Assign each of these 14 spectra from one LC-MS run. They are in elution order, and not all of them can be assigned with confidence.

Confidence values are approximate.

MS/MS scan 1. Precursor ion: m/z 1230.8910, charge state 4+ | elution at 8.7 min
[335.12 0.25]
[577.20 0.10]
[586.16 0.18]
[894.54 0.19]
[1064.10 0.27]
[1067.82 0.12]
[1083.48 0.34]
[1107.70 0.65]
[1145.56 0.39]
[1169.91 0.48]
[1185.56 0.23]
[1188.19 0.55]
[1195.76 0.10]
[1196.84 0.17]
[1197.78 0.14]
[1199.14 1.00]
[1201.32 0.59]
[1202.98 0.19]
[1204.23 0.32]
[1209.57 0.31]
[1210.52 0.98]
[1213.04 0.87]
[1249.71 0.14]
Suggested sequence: unidentified
Measured neutral mass: 4919.535 Da

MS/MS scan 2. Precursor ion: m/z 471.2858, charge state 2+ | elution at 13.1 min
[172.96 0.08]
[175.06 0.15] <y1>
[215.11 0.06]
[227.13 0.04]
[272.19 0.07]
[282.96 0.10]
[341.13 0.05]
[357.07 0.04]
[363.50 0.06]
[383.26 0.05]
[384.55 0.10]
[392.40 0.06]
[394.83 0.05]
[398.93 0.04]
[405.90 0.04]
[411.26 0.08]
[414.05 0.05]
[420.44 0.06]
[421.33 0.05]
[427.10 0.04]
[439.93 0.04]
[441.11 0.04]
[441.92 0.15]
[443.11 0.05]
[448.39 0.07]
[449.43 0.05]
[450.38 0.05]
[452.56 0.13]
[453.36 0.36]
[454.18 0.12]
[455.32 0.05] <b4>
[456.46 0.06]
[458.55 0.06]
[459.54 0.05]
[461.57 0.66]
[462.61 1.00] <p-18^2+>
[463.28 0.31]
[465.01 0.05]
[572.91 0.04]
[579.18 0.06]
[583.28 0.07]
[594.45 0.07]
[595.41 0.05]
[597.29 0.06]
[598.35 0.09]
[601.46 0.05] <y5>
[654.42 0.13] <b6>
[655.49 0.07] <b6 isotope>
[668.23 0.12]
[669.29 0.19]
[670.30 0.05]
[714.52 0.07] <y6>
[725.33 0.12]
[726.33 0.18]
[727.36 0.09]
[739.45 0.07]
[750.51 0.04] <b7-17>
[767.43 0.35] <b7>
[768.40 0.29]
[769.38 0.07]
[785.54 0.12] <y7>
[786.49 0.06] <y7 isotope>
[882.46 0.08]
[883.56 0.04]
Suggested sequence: RALNQALR [strong, 95%]
Formula: C39H72N16O11 | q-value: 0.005 | Measured neutral mass: 940.557 Da

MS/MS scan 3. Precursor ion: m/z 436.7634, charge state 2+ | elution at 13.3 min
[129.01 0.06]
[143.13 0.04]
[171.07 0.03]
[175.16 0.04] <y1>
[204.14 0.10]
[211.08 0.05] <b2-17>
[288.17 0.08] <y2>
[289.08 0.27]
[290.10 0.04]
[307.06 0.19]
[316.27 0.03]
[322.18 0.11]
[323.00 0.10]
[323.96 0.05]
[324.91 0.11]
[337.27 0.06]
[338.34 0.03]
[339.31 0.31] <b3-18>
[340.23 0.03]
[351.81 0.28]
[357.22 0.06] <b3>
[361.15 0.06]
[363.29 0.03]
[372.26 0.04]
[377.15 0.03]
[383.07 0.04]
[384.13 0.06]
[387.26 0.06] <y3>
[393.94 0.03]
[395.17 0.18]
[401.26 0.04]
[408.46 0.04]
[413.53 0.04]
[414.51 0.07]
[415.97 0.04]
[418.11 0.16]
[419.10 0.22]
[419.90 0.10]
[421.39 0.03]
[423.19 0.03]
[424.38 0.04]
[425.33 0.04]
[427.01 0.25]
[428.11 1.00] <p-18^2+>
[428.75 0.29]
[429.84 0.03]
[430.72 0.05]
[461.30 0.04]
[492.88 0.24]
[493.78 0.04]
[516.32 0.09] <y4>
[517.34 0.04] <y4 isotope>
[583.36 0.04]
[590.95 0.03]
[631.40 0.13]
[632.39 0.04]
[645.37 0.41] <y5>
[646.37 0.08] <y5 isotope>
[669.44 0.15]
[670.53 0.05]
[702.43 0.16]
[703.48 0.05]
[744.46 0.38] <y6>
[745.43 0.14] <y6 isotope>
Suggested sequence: KVEEVIR [strong, 90%]
Formula: C38H69N11O12 | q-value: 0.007 | Measured neutral mass: 871.512 Da

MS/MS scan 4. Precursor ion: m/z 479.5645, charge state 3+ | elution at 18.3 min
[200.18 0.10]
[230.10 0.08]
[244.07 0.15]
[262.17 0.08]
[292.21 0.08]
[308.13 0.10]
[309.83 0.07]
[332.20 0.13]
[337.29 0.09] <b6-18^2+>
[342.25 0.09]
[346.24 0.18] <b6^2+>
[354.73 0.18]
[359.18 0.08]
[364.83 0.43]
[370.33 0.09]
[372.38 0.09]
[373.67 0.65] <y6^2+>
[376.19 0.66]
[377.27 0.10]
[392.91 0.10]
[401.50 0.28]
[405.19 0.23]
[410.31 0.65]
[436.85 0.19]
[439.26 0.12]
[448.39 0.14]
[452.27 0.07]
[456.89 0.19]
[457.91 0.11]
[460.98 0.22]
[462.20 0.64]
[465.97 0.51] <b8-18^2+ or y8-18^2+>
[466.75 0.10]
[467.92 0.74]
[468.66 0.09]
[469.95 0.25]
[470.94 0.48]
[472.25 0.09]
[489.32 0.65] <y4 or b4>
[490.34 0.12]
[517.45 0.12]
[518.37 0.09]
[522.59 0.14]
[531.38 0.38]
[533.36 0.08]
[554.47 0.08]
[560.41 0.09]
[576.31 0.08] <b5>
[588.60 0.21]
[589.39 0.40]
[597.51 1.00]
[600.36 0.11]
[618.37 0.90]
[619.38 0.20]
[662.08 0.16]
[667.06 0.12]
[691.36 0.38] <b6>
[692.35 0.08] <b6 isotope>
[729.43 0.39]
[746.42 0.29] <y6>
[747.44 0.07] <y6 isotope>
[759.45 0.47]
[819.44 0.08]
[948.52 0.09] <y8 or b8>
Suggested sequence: IEDMSDTRADKR [very weak, 35%]; or PDYIANTERDSR [very weak, 15%]
Measured neutral mass: 1435.672 Da

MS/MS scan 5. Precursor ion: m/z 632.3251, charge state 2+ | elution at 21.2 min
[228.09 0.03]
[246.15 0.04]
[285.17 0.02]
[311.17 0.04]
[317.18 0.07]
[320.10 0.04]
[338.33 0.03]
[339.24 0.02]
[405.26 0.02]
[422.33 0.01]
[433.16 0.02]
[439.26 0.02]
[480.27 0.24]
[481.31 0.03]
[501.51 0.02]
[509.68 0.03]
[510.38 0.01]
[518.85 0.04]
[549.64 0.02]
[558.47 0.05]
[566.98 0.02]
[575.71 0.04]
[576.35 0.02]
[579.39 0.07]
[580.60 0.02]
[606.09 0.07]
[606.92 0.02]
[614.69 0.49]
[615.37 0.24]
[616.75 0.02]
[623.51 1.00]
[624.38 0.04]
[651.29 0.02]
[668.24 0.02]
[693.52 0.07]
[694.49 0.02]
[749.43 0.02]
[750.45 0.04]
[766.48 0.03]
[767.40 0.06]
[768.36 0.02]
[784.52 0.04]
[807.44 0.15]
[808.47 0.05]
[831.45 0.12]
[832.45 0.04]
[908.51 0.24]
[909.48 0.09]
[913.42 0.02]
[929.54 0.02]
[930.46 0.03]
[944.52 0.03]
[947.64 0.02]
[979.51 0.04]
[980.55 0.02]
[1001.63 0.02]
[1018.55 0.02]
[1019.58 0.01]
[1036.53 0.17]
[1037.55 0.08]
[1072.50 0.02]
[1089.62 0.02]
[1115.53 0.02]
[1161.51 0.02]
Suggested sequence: unidentified
Measured neutral mass: 1262.636 Da

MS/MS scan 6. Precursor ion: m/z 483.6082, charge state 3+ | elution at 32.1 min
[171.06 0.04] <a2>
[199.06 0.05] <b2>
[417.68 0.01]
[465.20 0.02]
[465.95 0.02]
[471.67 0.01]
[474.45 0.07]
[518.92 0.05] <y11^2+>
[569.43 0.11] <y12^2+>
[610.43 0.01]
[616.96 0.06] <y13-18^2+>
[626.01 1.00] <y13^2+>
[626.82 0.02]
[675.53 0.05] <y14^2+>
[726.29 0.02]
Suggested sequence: VVLTGAASDAAFAKK [strong, 90%]
Formula: C65H109N17O20 | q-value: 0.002 | Measured neutral mass: 1447.803 Da

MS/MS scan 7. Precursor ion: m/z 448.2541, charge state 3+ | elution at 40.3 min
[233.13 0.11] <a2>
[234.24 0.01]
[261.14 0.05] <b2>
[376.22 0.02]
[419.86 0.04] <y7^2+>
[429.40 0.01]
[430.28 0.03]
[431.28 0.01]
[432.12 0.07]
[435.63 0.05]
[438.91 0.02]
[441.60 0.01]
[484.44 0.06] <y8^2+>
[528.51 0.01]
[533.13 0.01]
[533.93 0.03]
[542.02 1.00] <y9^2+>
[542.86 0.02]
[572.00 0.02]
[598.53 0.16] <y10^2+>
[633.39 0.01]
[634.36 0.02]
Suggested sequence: FLDESPRPILR [strong, 95%]
Formula: C61H99N17O17 | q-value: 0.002 | Measured neutral mass: 1341.740 Da

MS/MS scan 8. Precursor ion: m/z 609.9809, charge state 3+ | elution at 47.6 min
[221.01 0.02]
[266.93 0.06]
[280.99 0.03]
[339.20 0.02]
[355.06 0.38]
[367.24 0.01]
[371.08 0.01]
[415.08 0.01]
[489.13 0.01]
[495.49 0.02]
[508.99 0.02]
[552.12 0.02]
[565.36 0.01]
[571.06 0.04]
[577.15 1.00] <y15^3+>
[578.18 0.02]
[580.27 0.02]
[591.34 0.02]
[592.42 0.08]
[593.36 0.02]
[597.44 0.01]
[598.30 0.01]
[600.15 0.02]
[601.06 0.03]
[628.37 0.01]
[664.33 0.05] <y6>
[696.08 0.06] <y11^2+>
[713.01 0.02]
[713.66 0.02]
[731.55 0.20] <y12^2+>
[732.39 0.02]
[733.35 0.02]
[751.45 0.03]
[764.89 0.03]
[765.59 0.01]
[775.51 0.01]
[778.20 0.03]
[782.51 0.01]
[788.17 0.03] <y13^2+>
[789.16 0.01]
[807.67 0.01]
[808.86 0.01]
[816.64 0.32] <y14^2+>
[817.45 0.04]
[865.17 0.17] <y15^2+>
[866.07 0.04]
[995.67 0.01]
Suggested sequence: VPGIAYYRDEVVMTSK [very strong, 98%]
Formula: C82H130N20O25S | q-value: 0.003 | Measured neutral mass: 1826.921 Da

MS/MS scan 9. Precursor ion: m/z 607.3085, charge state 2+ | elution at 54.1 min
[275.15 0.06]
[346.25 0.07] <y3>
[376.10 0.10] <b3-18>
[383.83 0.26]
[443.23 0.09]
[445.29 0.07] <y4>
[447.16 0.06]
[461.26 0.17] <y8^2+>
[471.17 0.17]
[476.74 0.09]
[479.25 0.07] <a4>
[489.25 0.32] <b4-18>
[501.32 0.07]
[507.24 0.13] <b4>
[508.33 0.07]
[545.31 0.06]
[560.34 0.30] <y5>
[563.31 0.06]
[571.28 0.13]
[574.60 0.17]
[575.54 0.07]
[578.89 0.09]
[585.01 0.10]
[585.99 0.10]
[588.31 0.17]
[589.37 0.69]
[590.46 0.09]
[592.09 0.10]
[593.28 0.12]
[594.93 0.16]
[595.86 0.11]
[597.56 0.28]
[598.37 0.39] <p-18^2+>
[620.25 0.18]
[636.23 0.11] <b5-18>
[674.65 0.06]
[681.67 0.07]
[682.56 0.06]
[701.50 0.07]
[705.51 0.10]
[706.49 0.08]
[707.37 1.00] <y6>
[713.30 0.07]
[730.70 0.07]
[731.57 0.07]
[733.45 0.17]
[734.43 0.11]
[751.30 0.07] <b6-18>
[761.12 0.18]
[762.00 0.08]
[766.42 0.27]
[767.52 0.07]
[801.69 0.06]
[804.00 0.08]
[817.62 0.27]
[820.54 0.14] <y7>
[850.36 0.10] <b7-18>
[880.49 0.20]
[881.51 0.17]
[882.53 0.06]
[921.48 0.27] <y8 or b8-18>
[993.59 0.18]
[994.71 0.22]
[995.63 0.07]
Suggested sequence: EYTIFDVAQK [very strong, 99%]
Formula: C56H84N12O18 | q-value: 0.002 | Measured neutral mass: 1212.602 Da

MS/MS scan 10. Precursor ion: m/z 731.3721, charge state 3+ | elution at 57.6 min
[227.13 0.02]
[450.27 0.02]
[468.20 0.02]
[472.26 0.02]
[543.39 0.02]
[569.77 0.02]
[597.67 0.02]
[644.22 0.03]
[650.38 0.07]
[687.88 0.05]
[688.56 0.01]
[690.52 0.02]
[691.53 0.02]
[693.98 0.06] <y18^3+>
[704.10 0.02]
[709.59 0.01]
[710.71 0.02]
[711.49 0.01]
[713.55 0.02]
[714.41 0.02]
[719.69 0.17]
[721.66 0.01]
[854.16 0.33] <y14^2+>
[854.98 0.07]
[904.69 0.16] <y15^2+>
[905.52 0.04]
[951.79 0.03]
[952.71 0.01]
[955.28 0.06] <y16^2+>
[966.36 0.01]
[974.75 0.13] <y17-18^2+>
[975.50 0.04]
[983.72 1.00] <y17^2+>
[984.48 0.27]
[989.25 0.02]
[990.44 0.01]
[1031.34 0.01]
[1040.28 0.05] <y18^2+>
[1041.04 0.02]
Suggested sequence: ILGTTPENIAM(+15.99)AEDRELFR [strong, 90%]
Formula: C94H154N26O32S | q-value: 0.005 | Measured neutral mass: 2191.094 Da

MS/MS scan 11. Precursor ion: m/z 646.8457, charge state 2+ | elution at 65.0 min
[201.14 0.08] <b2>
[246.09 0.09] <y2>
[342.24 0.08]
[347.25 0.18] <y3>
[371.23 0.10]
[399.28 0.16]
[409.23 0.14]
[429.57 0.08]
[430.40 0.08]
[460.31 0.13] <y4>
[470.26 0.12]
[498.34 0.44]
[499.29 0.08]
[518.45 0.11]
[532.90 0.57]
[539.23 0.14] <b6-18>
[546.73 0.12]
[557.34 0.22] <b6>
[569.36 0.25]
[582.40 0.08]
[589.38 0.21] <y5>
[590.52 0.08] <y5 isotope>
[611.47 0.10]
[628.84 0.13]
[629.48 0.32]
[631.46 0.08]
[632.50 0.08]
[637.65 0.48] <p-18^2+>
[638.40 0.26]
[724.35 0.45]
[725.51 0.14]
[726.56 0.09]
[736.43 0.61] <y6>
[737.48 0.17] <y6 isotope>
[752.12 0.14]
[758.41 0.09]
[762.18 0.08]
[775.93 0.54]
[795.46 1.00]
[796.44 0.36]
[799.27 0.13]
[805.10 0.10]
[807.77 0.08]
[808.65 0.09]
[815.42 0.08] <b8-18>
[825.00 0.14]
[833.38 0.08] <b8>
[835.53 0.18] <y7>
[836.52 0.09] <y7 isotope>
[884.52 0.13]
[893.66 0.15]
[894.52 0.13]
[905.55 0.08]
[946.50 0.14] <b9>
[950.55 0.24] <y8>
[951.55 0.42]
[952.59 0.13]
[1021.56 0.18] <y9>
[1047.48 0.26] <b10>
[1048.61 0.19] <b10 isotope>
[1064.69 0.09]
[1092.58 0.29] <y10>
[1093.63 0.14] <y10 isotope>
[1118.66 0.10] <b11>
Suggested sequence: SLAADVFELTAR [very strong, 99%]
Formula: C57H93N15O19 | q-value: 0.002 | Measured neutral mass: 1291.677 Da

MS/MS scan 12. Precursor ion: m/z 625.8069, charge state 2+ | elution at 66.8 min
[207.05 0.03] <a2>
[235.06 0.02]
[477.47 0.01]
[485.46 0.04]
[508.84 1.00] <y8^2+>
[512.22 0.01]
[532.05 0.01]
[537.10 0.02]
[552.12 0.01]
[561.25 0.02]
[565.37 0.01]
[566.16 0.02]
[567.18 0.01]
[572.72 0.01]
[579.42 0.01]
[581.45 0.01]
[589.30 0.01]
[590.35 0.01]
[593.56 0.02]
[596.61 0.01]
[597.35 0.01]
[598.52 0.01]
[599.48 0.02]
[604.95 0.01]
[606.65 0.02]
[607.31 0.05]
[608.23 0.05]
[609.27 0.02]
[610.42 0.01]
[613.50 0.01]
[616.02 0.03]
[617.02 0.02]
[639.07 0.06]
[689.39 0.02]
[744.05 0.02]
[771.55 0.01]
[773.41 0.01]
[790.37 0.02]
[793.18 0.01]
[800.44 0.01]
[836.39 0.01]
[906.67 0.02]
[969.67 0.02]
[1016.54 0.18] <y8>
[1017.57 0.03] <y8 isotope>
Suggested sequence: SFPEYFSVFK [weak, 40%]
Measured neutral mass: 1249.599 Da

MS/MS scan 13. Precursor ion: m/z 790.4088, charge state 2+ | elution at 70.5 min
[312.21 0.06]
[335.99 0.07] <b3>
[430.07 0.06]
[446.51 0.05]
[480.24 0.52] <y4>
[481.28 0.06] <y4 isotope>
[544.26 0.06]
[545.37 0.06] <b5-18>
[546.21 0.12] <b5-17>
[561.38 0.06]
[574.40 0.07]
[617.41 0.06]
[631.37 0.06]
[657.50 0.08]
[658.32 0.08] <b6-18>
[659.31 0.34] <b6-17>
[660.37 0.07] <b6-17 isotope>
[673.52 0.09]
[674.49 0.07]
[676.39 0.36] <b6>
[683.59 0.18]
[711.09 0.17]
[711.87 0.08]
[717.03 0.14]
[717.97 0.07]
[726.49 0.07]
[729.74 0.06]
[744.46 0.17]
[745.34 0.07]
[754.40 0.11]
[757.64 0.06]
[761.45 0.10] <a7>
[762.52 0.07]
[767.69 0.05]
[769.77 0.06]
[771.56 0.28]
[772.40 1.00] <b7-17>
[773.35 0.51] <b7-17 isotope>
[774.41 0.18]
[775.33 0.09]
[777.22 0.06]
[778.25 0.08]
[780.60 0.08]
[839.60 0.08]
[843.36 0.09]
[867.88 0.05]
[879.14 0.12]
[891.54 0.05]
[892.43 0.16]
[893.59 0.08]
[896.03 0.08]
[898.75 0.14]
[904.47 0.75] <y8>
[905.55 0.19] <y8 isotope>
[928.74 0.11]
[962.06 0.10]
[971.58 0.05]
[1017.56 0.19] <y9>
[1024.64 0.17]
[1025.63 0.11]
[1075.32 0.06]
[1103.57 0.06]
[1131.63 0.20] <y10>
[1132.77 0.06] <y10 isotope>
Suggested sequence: DGYLNLIPVDYAAR [strong, 90%]
Formula: C72H110N18O22 | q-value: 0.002 | Measured neutral mass: 1578.803 Da

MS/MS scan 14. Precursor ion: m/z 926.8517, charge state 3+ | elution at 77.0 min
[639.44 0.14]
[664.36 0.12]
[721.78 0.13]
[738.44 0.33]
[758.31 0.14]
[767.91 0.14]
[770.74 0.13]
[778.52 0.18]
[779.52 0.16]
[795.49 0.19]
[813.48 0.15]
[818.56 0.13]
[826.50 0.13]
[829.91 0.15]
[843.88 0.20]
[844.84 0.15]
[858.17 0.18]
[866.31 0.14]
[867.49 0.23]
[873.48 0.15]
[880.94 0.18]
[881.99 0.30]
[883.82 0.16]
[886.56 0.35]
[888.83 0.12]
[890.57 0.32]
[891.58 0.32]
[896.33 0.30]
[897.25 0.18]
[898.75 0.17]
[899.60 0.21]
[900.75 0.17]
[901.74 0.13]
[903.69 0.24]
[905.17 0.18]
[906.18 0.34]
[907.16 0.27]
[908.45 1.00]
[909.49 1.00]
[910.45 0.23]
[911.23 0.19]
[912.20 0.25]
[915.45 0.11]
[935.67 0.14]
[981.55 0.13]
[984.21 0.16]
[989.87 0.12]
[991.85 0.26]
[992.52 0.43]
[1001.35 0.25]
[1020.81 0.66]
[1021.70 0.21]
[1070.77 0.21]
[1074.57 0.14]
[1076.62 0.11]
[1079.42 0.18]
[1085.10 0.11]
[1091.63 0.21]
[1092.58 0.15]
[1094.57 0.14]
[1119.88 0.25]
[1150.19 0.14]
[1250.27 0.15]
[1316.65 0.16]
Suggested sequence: not identified
Measured neutral mass: 2777.533 Da

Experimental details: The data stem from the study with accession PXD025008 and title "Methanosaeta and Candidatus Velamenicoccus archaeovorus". Digestion protease: trypsin. How were the spectra acquired? On LTQ Orbitrap Velos, using CID. Fragment m/z values are accurate only to about 0.5.